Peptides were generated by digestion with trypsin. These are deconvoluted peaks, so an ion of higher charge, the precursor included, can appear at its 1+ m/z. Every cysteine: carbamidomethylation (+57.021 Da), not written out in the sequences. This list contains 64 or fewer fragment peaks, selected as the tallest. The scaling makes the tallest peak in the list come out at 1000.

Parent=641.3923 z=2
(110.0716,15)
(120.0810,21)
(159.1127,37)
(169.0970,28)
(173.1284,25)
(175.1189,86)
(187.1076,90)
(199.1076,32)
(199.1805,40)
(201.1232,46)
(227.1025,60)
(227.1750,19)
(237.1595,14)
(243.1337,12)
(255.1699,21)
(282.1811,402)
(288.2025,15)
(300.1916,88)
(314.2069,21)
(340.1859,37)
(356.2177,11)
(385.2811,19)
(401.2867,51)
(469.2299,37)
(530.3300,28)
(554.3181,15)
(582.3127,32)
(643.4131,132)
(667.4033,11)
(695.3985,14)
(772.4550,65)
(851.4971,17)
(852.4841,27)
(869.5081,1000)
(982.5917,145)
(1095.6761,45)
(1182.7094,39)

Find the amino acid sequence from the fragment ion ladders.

The neutral mass is 1280.770 Da for the 2+ precursor at m/z 641.3923.

y series | from C-terminus | start H2O + H+ (19.018):
y1 175.1189: +156.1011 = R
y2 288.2025: +113.0836 = L/I
y3 401.2867: +113.0842 = L/I
y4 530.3300: +129.0433 = E
y5 643.4131: +113.0831 = L/I
y6 772.4550: +129.0419 = E
y7 869.5081: +97.0531 = P
y8 982.5917: +113.0836 = L/I
y9 1095.6761: +113.0844 = L/I
y10 1182.7094: +87.0333 = S
Step from the last y ion to MH+: 99.07 = V

b series, N-terminal end first, starting from the mass of a proton (1.007):
b2 187.1076: +186.1003 = a gap that fits S + V (order open)
b3 300.1916: +113.0840 = L/I

The sequence assigned to this spectrum is VSILPELELLR, and its computed mass is 1280.770 Da. The masses do not tell L from I, so that choice is not read from the ladders.

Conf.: 0.99
Explained peaks: a2 at 159.1127, b2-H2O at 169.0970, SI-CO internal at 173.1284, y1 at 175.1189, b2 at 187.1076, PE-CO internal at 199.1076, IL-CO internal at 199.1805, SI internal at 201.1232, PE internal at 227.1025, IL internal at 227.1750, EL internal at 243.1337, b3-H2O at 282.1811, y2 at 288.2025, b3 at 300.1916, SIL internal at 314.2069, LPE internal at 340.1859, LEL internal at 356.2177, y3 at 401.2867, PELE internal at 469.2299, y4 at 530.3300, PELEL internal at 582.3127, y5 at 643.4131, PELELL internal at 695.3985, y6 at 772.4550, y7-H2O at 851.4971, y7-NH3 at 852.4841, y7 at 869.5081, y8 at 982.5917, y9 at 1095.6761, y10 at 1182.7094